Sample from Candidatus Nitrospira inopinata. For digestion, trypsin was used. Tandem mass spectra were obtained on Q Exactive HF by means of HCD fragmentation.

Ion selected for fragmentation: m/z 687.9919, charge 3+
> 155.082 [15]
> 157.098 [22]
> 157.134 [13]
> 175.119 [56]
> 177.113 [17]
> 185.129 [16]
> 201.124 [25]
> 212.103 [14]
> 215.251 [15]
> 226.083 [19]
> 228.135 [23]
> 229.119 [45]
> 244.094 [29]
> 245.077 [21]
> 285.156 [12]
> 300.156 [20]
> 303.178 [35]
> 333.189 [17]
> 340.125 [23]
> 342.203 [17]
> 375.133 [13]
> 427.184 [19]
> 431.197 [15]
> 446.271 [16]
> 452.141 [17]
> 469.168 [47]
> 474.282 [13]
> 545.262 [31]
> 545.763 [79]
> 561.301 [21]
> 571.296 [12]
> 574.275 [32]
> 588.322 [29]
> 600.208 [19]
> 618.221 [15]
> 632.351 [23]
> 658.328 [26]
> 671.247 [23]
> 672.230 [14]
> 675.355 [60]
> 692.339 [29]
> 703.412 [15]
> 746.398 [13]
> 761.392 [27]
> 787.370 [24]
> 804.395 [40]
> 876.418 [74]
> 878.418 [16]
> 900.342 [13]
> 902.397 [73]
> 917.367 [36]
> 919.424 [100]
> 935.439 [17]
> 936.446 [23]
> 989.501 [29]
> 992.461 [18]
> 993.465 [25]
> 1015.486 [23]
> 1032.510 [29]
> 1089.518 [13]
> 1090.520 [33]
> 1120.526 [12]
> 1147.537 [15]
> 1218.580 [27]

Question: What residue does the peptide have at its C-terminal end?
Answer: R, that is, arginine.

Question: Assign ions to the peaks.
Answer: 175.12 is y1 +R | 303.18 is y2 +Q | 474.28 is y3 +K(carb) | 588.32 is y4 +N | 675.36 is y5 +S | 804.40 is y6 +E | 919.42 is y7 +D | 1032.51 is y8 +L | 244.09 is b2 +EN | 618.22 is b5 +NEM | 917.37 is b8 +ALD | 571.30 is y4-NH3 | 658.33 is y5-NH3 | 787.37 is y6-NH3 | 902.40 is y7-NH3 | 1015.49 is y8-NH3 | 226.08 is b2-H2O | 340.13 is b3-H2O | 469.17 is b4-H2O | 600.21 is b5-H2O | 671.25 is b6-H2O | 672.23 is b6-NH3 | 900.34 is b8-NH3 | 157.13 is internal AL-CO | 185.13 is internal AL | 201.12 is internal LD-CO | 229.12 is internal LD | 245.08 is internal DE | 300.16 is internal ALD | 342.20 is internal LDL | 375.13 is internal NEM | 431.20 is internal MALD

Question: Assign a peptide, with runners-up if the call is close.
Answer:
1) ENNEMALDLLDESNK(carb)QR	fairly high

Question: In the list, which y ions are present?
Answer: y1, y2, y3, y4, y5, y6, y7 and y8.